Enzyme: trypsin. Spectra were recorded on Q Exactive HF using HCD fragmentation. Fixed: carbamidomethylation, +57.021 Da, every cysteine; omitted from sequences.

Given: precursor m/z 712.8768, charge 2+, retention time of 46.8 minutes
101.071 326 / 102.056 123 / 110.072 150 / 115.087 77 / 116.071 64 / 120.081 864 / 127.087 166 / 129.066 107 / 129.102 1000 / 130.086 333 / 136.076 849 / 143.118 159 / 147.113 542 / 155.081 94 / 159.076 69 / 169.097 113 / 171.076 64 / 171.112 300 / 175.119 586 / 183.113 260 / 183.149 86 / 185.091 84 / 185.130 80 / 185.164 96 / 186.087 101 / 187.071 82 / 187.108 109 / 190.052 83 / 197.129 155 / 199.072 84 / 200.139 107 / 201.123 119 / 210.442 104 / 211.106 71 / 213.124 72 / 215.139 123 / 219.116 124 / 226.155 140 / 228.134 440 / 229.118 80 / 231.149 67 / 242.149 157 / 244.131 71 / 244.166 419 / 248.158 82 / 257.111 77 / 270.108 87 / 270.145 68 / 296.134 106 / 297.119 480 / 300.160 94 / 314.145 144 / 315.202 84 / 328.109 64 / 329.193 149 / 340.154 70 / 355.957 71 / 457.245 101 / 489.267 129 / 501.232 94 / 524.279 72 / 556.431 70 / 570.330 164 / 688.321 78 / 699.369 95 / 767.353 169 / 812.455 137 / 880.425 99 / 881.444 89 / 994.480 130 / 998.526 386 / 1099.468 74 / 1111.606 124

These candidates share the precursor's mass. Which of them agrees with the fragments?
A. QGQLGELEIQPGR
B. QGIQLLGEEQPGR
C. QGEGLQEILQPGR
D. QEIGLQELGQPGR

A = QGQLGELEIQPGR. Count the b and y ions that match: 10 for A, 5 for B, 6 for C and 3 for D.

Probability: 99%
What each peak is:
* 175.119 = y1
* 329.193 = y3
* 457.245 = y4
* 570.330 = y5
* 699.369 = y6
* 812.455 = y7
* 998.526 = y9
* 1111.606 = y10
* 186.087 = b2
* 314.145 = b3
* 296.134 = b3-H2O
* 297.119 = b3-NH3
* 101.071 = a1
* 102.056 = immonium E